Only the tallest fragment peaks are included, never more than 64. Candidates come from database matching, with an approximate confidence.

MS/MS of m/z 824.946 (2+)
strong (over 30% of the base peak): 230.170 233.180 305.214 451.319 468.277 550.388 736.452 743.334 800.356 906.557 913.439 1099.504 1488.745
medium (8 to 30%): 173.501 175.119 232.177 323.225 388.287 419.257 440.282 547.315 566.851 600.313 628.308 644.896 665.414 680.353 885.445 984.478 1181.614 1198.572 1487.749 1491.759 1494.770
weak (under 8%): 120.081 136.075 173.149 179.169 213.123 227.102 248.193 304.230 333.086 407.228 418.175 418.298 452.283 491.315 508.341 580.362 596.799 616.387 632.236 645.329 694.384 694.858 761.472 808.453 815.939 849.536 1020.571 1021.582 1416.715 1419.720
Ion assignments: 451.319: y(1) +K[TMTpro] | 550.388: y(2) +V | 665.414: y(3) +D | 736.452: y(4) +A | 849.536: y(5) +I | 906.557: y(6) +G | 1021.582: y(7) +D | 1181.614: y(8) +C[Carbamidomethyl] | 468.277: b(1) +[TMTpro]-Y | 628.308: b(2) +C[Carbamidomethyl] | 743.334: b(3) +D | 800.356: b(4) +G | 913.439: b(5) +I | 984.478: b(6) +A | 1099.504: b(7) +D | 1198.572: b(8) +V | 440.282: a(1) | 600.313: a(2) | 885.445: a(5) | 815.939: precursor-H2O++ | 333.086: C[Carbamidomethyl]DG internal | 136.075: Y immonium | 305.214: whole tag
Interpretation: [TMTpro]-YC[Carbamidomethyl]DGIADVK[TMTpro]
Estimated confidence: almost certain, 99%
Modifications: a TMTpro tag on the N-terminus, carbamidomethylation on C2 and a TMTpro tag on K9; Chemical formula: C60[13C]14H119N13[15N]4O22S; Theoretical neutral mass: 1647.8787 Da; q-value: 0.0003; Species: Rattus norvegicus; Neutral mass: 1647.877 Da

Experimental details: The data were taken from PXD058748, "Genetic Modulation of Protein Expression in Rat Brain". The material is from Rattus norvegicus. The sample: material: whole brain. Digestion: trypsin. These are HCD spectra acquired on Orbitrap Fusion.